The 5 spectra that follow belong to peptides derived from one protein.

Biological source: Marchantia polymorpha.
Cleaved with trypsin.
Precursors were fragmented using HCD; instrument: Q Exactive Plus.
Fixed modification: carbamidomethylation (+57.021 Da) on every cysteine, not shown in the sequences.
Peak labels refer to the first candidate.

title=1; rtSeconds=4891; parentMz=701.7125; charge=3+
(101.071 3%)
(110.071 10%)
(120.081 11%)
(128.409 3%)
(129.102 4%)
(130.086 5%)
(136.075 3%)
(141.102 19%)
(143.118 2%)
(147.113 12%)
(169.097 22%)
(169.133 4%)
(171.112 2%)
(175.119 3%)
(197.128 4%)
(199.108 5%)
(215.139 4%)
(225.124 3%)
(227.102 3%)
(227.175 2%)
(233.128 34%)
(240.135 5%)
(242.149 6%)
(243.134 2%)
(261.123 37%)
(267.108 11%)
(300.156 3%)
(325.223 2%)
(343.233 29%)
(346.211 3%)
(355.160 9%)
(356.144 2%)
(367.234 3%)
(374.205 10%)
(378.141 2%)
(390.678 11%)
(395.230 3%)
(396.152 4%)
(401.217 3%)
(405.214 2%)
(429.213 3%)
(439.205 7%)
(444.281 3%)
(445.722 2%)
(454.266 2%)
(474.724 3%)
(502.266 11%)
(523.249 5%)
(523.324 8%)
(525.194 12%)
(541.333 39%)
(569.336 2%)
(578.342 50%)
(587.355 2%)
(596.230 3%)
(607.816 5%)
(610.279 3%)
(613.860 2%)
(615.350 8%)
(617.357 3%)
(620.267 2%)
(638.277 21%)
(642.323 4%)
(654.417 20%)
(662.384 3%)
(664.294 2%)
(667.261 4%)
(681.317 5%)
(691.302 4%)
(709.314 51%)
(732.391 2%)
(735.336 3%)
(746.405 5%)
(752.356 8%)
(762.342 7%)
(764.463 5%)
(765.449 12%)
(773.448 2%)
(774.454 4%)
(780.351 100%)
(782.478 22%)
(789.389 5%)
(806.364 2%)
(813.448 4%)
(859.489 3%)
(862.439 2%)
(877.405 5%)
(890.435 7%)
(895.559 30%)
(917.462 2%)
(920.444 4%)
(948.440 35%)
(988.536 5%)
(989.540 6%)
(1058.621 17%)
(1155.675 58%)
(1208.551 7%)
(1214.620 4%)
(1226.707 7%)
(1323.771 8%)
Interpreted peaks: y_1 +K 147.113; y_3 +PV 343.233; y_4 +T 444.281; y_5 +P 541.333; y_6 +L 654.417; y_7 +Q 782.478; y_8 +I 895.559; y_9 +Y 1058.621; y_10 +P 1155.675; y_10^2+ 578.342; y_11 +A 1226.707; y_11^2+ 613.860; y_12 +P 1323.771; y_12^2+ 662.384; b_2 +HE 267.108; b_3 +E 396.152; b_4 +E 525.194; b_5 +L 638.277; b_6 +A 709.314; b_6^2+ 355.160; b_7 +A 780.351; b_7^2+ 390.678; b_8 +P 877.405; b_8^2+ 439.205; b_9 +A 948.440; b_9^2+ 474.724; b_10^2+ +P 523.249; b_11 +Y 1208.551; y_1-H2O 129.102; y_1-NH3 130.086; y_3-H2O 325.223; y_5-H2O 523.324; y_7-H2O 764.463; y_7-NH3 765.449; y_10-H2O^2+ 569.336; b_3-H2O 378.141; b_5-H2O 620.267; b_6-H2O 691.302; b_7-H2O 762.342; a_5 610.279; a_6 681.317; a_7 752.356; a_9 920.444; internal-AP-CO 141.102; internal-AP 169.097; internal-PV-CO 169.133; internal-PT-CO 171.112; internal-PV 197.128; internal-PT 199.108; internal-EL-CO 215.139; internal-EL-H2O 225.124; internal-PY-CO 233.128; internal-AAP 240.135; internal-IQ 242.149; internal-EL 243.134; internal-PY 261.123; internal-PYI 374.205; internal-PTPV 395.230; internal-YIQ 405.214; internal-PAPY 429.213; internal-PYIQ 502.266; internal-PYIQL 615.350; Q immonium 101.071; H immonium 110.071; Y immonium 136.075
Best match: HEEELAAPAPYIQLPTPVK (confidence 99%)

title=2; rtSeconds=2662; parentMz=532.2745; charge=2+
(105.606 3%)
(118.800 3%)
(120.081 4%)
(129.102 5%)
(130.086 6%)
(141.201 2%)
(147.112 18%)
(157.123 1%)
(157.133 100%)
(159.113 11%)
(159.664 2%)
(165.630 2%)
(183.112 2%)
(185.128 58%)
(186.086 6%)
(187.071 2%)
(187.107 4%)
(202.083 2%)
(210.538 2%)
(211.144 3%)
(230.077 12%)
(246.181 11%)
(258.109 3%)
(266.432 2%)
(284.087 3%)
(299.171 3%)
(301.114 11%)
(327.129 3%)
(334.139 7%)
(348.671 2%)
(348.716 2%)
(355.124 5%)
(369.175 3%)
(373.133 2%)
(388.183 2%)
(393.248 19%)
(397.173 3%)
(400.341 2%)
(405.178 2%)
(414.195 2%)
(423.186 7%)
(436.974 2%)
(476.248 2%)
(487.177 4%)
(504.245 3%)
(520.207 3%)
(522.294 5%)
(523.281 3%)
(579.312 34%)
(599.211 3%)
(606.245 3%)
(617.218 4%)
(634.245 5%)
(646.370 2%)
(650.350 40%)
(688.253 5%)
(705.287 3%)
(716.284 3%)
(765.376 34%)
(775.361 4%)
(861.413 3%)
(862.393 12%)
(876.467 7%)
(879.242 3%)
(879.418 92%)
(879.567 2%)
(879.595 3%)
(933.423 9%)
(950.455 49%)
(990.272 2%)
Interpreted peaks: y_1 +K 147.112; y_2 +V 246.181; y_3 +F 393.248; y_4 +E 522.294; y_5 +G 579.312; y_6 +A 650.350; y_7 +D 765.376; y_8 +N 879.418; y_9 +A 950.455; b_2 +LA 185.128; b_3 +N 299.171; b_4 +D 414.195; y_1-H2O 129.102; y_1-NH3 130.086; y_8-H2O 861.413; y_8-NH3 862.393; y_9-NH3 933.423; b_4-NH3 397.173; a_2 157.133; internal-AN 186.086; internal-DA 187.071; internal-ND-CO 202.083; internal-ND 230.077; internal-AGE 258.109; internal-AND 301.114; internal-GEF 334.139; internal-DAGE 373.133; internal-AGEF 405.178; F immonium 120.081
Best match: LANDAGEFVK (confidence 99%)

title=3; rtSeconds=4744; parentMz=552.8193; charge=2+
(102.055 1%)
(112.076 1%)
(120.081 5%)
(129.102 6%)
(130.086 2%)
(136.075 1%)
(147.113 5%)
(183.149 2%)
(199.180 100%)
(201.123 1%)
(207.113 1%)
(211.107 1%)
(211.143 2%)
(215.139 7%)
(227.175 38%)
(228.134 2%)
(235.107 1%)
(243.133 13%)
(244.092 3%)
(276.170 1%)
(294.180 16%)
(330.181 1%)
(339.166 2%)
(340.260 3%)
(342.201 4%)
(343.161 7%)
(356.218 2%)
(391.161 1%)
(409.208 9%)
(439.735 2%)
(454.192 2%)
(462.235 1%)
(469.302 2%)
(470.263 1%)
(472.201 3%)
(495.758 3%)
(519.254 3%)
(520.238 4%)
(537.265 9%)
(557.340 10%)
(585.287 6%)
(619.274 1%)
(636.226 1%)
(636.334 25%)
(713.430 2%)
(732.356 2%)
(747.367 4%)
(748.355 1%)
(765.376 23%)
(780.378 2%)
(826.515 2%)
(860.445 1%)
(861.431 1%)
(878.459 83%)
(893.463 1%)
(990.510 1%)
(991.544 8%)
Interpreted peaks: y_1 +K 147.113; y_2 +F 294.180; y_3 +D 409.208; y_4 +Q 537.265; y_5 +V 636.334; y_6 +E 765.376; y_7 +L 878.459; y_7^2+ 439.735; y_8 +I 991.544; b_2 +LI 227.175; b_3 +L 340.260; b_4 +E 469.302; y_1-H2O 129.102; y_1-NH3 130.086; y_2-H2O 276.170; y_4-H2O 519.254; y_4-NH3 520.238; y_6-H2O 747.367; y_6-NH3 748.355; y_7-H2O 860.445; y_7-NH3 861.431; a_2 199.180; internal-LE-CO 215.139; internal-VQ 228.134; internal-LE 243.133; internal-QD 244.092; internal-LEV 342.201; internal-VQD 343.161; internal-ILE 356.218; internal-QDF 391.161; internal-LEVQ 470.263; internal-EVQD 472.201; E immonium 102.055; F immonium 120.081
Best match: LILEVQDFK (confidence 99%)

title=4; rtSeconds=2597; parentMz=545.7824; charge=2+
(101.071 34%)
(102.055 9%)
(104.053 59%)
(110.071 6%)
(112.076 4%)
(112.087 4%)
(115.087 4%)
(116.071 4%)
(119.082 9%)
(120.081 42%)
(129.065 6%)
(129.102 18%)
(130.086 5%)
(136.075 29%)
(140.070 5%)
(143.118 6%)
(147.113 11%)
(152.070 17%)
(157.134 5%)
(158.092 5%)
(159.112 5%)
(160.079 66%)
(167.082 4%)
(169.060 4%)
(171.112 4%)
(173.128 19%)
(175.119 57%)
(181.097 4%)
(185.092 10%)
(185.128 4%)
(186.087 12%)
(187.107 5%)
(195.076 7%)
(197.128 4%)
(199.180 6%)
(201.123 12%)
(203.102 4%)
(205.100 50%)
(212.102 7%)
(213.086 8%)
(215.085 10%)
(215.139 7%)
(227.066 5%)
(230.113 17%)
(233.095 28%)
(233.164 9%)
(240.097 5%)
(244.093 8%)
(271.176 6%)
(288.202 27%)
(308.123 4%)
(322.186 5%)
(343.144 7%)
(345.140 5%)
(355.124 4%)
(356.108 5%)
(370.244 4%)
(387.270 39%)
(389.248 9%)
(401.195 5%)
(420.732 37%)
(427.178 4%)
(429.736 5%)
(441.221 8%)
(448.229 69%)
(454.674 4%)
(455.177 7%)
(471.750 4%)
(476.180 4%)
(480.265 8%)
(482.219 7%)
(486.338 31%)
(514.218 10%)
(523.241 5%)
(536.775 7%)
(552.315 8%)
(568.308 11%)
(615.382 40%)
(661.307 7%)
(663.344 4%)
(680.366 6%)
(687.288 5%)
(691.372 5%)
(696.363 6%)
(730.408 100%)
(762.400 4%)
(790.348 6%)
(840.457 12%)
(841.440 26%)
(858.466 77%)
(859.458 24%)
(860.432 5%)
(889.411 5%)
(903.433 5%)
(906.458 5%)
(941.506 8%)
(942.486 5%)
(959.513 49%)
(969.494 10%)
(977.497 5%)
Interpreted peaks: y_1 +R 175.119; y_2 +I 288.202; y_3 +V 387.270; y_4 +V 486.338; y_5 +E 615.382; y_6 +D 730.408; y_7 +Q 858.466; y_7^2+ 429.736; y_8 +T 959.513; y_8^2+ 480.265; b_2 +MT 233.095; b_4 +QD 476.180; y_1-NH3 158.092; y_2-NH3 271.176; y_3-NH3 370.244; y_7-H2O 840.457; y_7-NH3 841.440; y_7-H2O^2+ 420.732; y_8-H2O 941.506; y_8-NH3 942.486; y_8-NH3^2+ 471.750; b_2-H2O 215.085; b_3-H2O 343.144; a_2 205.100; precursor-H2O^2+ 536.775; internal-TQ-H2O 212.102; internal-TQ 230.113; internal-QD 244.093; internal-TQD 345.140; Q immonium 101.071; E immonium 102.055; M immonium 104.053; R-NH3 immonium 112.087
Best match: MTQDEVVIR (confidence 99%)

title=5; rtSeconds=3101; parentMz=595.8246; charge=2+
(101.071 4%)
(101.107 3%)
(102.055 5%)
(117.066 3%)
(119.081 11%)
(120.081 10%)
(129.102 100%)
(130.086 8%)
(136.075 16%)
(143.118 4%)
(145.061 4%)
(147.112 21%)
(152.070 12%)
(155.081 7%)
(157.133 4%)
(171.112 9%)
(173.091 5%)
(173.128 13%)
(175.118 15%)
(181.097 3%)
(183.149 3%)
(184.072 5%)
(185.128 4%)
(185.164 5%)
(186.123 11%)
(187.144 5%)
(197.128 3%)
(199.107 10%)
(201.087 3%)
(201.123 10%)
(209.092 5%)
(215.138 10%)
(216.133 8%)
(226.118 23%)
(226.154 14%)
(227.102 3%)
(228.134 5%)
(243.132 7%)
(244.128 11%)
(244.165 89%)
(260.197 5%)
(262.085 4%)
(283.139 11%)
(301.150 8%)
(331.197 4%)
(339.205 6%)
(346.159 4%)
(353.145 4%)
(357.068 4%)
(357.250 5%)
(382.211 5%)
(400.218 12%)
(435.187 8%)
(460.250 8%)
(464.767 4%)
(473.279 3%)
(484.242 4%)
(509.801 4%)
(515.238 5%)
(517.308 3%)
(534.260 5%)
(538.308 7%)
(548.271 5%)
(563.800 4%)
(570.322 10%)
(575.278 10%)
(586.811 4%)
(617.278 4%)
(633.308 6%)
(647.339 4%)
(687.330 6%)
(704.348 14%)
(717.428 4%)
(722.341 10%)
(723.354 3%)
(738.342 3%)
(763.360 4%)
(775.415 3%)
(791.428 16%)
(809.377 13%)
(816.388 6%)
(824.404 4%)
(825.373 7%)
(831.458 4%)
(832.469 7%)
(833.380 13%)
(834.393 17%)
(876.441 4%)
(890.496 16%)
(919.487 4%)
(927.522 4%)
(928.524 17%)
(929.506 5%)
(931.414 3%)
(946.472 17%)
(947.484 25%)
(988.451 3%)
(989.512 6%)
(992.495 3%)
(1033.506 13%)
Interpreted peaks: y_1 +K 147.112; y_2 +P 244.165; y_3 +I 357.250; y_7 791.428; y_8 +V 890.496; y_9^2+ +K 509.801; y_10^2+ +G 538.308; b_3 +DGK 301.150; b_4 +V 400.218; b_7 +DTA 687.330; b_8 +F 834.393; b_9 +I 947.484; y_1-H2O 129.102; y_1-NH3 130.086; y_2-H2O 226.154; b_3-H2O 283.139; b_4-H2O 382.211; b_8-H2O 816.388; a_2 145.061; a_9 919.487; internal-DTAF 435.187; K immonium 101.107; F immonium 120.081
Best match: DGKVDTAFIPK (confidence 99%)

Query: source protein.
Biotin carboxylase (AXG93_669s1170, A0A176W9Z8).

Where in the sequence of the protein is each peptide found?
LANDAGEFVK (267-276), MTQDEVVIR (421-429), LILEVQDFK (522-530), DGKVDTAFIPK (531-541), HEEELAAPAPYIQLPTPVK (542-560).

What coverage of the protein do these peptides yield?
The peptides include 58 of the 567 residues of the protein (10%).